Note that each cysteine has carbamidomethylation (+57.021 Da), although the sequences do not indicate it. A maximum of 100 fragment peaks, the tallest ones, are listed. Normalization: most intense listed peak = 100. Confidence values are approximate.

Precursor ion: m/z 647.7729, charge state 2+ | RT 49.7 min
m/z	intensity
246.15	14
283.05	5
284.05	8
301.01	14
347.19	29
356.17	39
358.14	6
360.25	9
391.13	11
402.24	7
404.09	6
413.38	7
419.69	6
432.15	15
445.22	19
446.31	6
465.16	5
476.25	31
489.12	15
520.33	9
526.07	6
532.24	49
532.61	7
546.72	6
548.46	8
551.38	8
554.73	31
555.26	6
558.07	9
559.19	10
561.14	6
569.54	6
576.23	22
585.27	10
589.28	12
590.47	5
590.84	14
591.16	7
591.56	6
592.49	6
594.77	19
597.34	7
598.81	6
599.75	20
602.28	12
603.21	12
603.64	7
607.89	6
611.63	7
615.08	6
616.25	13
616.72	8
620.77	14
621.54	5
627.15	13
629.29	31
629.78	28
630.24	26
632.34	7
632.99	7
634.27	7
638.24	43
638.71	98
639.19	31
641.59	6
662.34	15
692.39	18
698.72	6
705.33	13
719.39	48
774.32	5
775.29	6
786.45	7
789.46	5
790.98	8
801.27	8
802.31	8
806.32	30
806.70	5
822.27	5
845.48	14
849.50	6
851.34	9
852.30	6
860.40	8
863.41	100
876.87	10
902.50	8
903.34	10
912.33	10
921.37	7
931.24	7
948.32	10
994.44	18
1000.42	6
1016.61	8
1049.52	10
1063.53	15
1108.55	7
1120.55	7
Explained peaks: 246.15 = y2 +AR, 347.19 = y3 +T, 476.25 = y4 +E, 662.34 = y5 +W, 719.39 = y6 +G, 360.25 = y6^2+, 806.32 = y7 +S, 863.41 = y8 +G, 994.44 = y9 +M, 1108.55 = y10 +N, 554.73 = y10^2+, 301.01 = b3 +GEN, 432.15 = b4 +M, 489.12 = b5 +G, 576.23 = b6 +S, 948.32 = b9 +GWE, 1049.52 = b10 +T, 1120.55 = b11 +A, 283.05 = b3-H2O, 284.05 = b3-NH3, 559.19 = b6-NH3, 616.25 = b7-NH3, 801.27 = b8-H2O, 931.24 = b9-NH3, 638.71 = parent-H2O^2+
Best hit: GENMGSGWETAR - high
Formula: C52H79N17O20S | Calculated monoisotopic mass: 1293.5408 Da | Source protein: Allantoicase domain-containing protein (AB1Y20_002903, A0AB34JAF7) | Protein positions: 307-318 | Neutral mass: 1293.531 Da

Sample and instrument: This one is from Prymnesium parvum. Recorded for this sample: strain: 12B1; material: lyophilized cell pellet; extract: tryptic peptides (urea/SDS lysate). Digestion enzyme: trypsin. Peptides were fragmented with CID and the spectra were recorded on Orbitrap Fusion. Fragments were measured at unit resolution, so match them within 0.5 m/z.